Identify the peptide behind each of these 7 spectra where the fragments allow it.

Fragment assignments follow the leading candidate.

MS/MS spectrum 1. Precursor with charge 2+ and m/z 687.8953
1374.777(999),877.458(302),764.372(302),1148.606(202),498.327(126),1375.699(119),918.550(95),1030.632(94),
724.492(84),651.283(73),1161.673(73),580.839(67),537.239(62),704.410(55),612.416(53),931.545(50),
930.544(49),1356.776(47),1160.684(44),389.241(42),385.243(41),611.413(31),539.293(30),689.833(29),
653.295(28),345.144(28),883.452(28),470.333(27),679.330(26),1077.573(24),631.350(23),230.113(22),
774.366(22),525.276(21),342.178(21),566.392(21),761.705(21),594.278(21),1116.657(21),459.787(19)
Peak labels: 537.239 y5, 651.283 y6, 764.372 y7, 877.458 y8, 1077.573 y9, 539.293 y9^2, 1148.606 y10, 631.350 y11^2, 498.327 b4, 611.413 b5, 724.492 b6, 470.333 a4, 1374.777 prec, 385.243 internal LAK[+72.0211]
ID: LLAK[+72.0211]ILNMSSGR - strong, 90%
PTMs: lactylation on K4 | Error: +4.3 ppm

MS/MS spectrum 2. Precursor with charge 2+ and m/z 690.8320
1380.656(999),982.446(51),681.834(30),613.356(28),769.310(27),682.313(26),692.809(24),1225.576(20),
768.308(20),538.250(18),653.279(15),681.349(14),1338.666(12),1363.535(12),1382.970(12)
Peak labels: 538.250 y4, 653.279 y5, 768.308 y6, 982.446 y7, 613.356 b5, 681.834 prec-18^2, 682.313 prec-17^2, 1380.656 prec
ID: VGELK[+86.0368]DDDFEK - weak, 40%; else another sequence or form - weak, 60%

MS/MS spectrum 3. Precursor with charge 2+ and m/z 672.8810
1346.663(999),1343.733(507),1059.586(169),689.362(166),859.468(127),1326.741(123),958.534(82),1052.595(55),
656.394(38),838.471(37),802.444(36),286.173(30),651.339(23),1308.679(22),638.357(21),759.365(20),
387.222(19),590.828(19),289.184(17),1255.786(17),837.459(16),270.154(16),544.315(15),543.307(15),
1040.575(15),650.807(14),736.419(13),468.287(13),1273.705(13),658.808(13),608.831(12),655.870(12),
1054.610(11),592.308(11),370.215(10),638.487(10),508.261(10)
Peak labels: 289.184 y3, 592.308 y6, 689.362 y7, 802.444 y8, 859.468 y9, 958.534 y10, 1059.586 y11, 1273.705 y12, 286.173 b2, 387.222 b3, 543.307 b5, 656.394 b6, 468.287 b4-18, 736.419 b7-17, 837.459 b8-17, 590.828 b12-18^2
ID: AK[+86.0368]TVGLPTAMAAK - strong, 90%
PTMs: hydroxyisobutyrylation on K2 | Error: -0.6 ppm

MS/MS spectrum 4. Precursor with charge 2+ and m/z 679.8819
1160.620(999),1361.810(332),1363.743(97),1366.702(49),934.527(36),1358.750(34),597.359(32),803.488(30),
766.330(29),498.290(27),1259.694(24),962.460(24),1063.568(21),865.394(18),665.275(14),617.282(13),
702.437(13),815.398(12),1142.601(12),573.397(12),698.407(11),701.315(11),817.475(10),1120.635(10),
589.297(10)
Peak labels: 573.397 y4, 702.437 y5, 803.488 y6, 934.527 y7, 1063.568 y8, 1160.620 y9, 1259.694 y10, 1142.601 y9-18, 1358.750 prec, 701.315 internal PEMTEI
ID: VVPEMTEILK[+72.0211]K - moderate, 65%; else VVPEMTEILKK[+72.0211] - very weak, 5%; else another sequence or form - very weak, 30%
The fragments leave the site open.

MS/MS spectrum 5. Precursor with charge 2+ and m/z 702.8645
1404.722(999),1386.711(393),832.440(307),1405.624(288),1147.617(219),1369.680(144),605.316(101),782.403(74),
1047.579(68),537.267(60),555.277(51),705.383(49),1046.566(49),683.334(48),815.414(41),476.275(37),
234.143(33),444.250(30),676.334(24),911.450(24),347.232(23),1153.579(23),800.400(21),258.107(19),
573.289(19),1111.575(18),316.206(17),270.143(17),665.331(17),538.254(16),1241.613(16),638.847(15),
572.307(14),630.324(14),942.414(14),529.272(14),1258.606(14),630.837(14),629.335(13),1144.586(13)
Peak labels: 234.143 y2, 347.232 y3, 476.275 y4, 605.316 y5, 832.440 y7, 1046.566 y8, 1147.617 y9, 258.107 b2, 573.289 b4, 800.400 b6, 1258.606 b10, 815.414 y7-17, 629.335 y10-18^2, 555.277 b4-18, 683.334 b5-18, 782.403 b6-18, 911.450 b7-18, 1153.579 b9-18, 1241.613 b10-17, 1404.722 prec
ID: EQTK[+86.0368]QVEELSK - strong, 90%
PTMs: hydroxyisobutyrylation on K4 | Error: +0.0 ppm

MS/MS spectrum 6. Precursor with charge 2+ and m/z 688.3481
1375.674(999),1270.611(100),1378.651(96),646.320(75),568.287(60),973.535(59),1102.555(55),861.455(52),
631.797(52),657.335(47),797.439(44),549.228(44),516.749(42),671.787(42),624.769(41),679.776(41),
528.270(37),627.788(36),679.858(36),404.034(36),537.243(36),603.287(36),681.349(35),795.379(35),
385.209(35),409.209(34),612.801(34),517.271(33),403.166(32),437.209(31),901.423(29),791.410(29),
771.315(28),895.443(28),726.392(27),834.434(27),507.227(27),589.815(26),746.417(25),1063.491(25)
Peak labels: 517.271 y4, 646.320 y5, 973.535 y7, 631.797 y9^2, 403.166 b3
ID: LEC[+57.0215]LK[+86.0368]EDVQR - weak, 40%; else another sequence or form - weak, 60%

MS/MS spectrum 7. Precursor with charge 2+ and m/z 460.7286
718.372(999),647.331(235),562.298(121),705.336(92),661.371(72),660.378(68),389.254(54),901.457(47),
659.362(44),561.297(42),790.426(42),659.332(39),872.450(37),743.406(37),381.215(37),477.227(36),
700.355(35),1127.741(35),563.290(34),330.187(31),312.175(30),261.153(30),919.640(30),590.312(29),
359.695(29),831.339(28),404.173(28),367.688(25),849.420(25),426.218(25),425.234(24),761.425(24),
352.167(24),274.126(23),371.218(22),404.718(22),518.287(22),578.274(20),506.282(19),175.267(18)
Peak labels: 389.254 y2, 518.287 y3, 647.331 y4, 718.372 y5, 359.695 y5^2, 849.420 y6, 274.126 b3, 700.355 y5-18
ID: AMAEEK[+86.0368]R - strong, 85%; else another sequence or form - very weak, 15%
PTMs: hydroxyisobutyrylation on K6 | Error: -0.7 ppm

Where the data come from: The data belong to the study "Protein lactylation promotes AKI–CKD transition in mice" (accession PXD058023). Taxon: Mus musculus. The protein sample was treated with trypsin for digestion. Acquired on timsTOF Pro. The software merged each recognised isotope cluster into one peak at charge 1.